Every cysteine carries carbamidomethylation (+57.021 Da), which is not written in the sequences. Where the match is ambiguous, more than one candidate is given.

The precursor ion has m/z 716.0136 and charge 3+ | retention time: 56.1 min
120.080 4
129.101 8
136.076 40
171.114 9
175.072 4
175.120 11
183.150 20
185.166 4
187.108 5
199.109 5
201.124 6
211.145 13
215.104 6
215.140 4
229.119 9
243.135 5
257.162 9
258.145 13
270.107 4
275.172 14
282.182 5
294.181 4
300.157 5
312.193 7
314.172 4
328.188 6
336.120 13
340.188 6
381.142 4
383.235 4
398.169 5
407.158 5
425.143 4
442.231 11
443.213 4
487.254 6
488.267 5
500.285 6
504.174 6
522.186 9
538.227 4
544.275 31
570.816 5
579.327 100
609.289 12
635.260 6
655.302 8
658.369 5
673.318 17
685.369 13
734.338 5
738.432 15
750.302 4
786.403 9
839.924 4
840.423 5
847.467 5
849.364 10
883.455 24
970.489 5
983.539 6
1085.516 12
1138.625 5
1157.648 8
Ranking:
1. DGYADIVDVLN[Deamidated]SPLEGPDQK - 0.99
Modifications: deamidation on N11 | Theoretical neutral mass: 2145.0114 Da | Explained intensity: 48% | Backbone bonds with an ion: 13 of 19 | Neutral mass: 2145.019 Da | Stretches of unproven order: D1-Y3, I6-V7, V9-L10, P17-D18, Q19-K20
Peak labels:
| m/z | ion |
|---|---|
| 136.076 | imm. Y |
| 544.275 | y5 |
| 883.455 | y8 |
| 673.318 | y6 |
| 275.172 | y2 |
| 258.145 | y2-NH3 |
| 336.120 | b3 |
| 1085.516 | y10 |
| 609.289 | internal PLEGPD |
| 442.231 | y8++ |
| 849.364 | b8 |
| 786.403 | y7 |
| 522.186 | b5 |
| 257.162 | y2-H2O |
| 655.302 | y6-H2O |
| 129.101 | y1-H2O |
| 504.174 | b5-H2O |
| 328.188 | internal DIV |
| 487.254 | y4 |
| 340.188 | internal PLE |
| 407.158 | b4 |
| 970.489 | y9 |
| 734.338 | b7 |
| 300.157 | internal ADI |
| 398.169 | internal GPDQ |
| 443.213 | internal DIVD |
| 314.172 | internal VDV |
| 270.107 | internal GPD |

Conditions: Origin (species): Homo sapiens. Protease used: trypsin. These are HCD spectra.